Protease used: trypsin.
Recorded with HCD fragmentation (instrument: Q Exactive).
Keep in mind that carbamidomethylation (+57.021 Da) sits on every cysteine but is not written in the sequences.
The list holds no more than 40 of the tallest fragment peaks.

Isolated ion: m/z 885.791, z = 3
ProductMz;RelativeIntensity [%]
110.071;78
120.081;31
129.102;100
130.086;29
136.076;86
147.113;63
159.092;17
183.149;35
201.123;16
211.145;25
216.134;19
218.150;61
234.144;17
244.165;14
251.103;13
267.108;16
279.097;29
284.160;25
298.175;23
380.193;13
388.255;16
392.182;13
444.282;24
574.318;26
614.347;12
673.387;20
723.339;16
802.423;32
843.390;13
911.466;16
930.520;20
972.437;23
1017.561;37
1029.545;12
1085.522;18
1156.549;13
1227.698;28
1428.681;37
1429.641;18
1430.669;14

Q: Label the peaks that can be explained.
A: immonium H (110.071) | y1-H2O (129.102) | y1-NH3 (130.086) | immonium Y (136.076) | y1 (147.113) | internal-PL-CO (183.149) | y2-NH3 (201.123) | internal-PL (211.145) | internal-SK (216.134) | y2 (218.150) | a2 (251.103) | internal-HE (267.108) | b2 (279.097) | internal-PLS (298.175) | internal-LHE (380.193) | y4 (388.255) | b3 (392.182) | y6 (574.318) | y12 2+ (614.347) | y7 (673.387) | y8 (802.423) | b7 (843.390) | y9 (930.520) | b8 (972.437) | y10 (1017.561) | b9 (1085.522) | b10 (1156.549) | y12 (1227.698) | b14 (1428.681)

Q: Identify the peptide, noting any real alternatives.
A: YDLSNLHEIASGGAPLSKEVGEAVAK
ID confidence: firm, 99%

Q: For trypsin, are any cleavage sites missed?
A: Total missed: 1 (after K18).

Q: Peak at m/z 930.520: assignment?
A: For m/z 930.520, the assignment is y9: the last 9 residues (KEVGEAVAK), charge 1+.

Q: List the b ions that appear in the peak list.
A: b2, b3, b7, b8, b9, b10 and b14.

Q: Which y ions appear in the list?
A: y1, y2, y4, y6, y7, y8, y9, y10 and y12.